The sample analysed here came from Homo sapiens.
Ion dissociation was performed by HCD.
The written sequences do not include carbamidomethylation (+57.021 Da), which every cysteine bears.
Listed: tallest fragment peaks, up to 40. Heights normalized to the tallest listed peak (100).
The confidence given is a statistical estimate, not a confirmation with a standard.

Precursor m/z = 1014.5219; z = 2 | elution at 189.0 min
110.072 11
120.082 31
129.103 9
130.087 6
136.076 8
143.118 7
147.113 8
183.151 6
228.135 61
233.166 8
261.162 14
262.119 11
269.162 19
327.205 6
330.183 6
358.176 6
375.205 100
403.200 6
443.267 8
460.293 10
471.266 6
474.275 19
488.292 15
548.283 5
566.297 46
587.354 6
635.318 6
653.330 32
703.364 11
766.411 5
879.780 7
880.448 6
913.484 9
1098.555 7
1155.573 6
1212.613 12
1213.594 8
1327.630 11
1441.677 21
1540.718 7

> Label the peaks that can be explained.
269.16	y2 +HI
566.30	y5 +PAE
653.33	y6 +S
766.41	y7 +L
913.48	y8 +F
1098.56	y10 +GQ
1155.57	y11 +G
1212.61	y12 +G
1327.63	y13 +N[+0.9840]
1441.68	y14 +N
1540.72	y15 +V
228.14	b2 +IN
375.21	b3 +F
488.29	b4 +L
587.35	b5 +V
548.28	y5-H2O
635.32	y6-H2O
358.18	b3-NH3
471.27	b4-NH3
460.29	a4
233.17	int FL-CO
261.16	int FL
262.12	int NF
327.21	int LVN
474.28	int NFLV
110.07	immonium H
120.08	immonium F

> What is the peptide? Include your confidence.
INFLVNN[+0.9840]GGGQFLSPAEHI
Est. probability: 0.98
Other possibilities: none close

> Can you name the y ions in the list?
y2, y5, y6, y7, y8, y10, y11, y12, y13, y14 and y15.

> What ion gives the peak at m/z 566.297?
Ion y5 is the peak at m/z 566.297: the last 5 residues (PAEHI), charge 1+.

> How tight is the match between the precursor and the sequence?
Computed m/z 1014.5129, giving +8.9 ppm error.

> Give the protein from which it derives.
Peroxisomal trans-2-enoyl-CoA reductase (PECR, Q9BY49), residues 101 to 119.